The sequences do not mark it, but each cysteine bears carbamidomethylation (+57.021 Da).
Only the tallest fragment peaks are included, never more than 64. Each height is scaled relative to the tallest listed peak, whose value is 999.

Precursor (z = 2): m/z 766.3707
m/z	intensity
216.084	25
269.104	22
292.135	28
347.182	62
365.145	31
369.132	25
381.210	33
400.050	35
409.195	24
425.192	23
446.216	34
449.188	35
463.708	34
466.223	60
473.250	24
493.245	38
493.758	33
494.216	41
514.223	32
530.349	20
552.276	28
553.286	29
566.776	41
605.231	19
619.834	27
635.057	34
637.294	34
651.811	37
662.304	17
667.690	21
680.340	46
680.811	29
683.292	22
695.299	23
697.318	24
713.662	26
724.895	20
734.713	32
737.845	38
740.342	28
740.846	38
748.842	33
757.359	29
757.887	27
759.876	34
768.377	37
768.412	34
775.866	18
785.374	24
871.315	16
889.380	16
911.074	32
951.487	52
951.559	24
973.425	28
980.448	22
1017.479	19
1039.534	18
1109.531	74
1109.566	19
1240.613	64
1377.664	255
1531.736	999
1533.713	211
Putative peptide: GPHMASTGQIGNSFK
Confidence: 99%
Mods: none | Monoisotopic mass: 1530.7249 Da | Cleavages seen: 8 of 14 | Protein match: Threonine--tRNA ligase (thrS, Q57D65) | Protein's organism: Brucella abortus | Neutral mass: 1530.727 Da | Residues the ladder does not order: T7-I10, G11-N12, S13-K15
Fragment annotation:
b3 292.135
y3 381.210
b9-H2O^2 425.192
a5 466.223
b5 494.216
y5 552.276
y13-H2O^2 680.340
y13-NH3^2 680.811
y14^2 737.845
prec-H2O^2 757.359
y9 951.487
b10 980.448
y11 1109.566
y12 1240.613
y13 1377.664
prec 1531.736

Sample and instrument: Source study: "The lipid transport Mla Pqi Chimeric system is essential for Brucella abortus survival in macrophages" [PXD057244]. This sample is of Brucella abortus origin. Sample conditions: material: cell lysate; extract: Strep-tag affinity pull-down of MpcA (MagStrep XT beads). Enzymatic digestion was performed using trypsin. Which instrument? timsTOF Pro.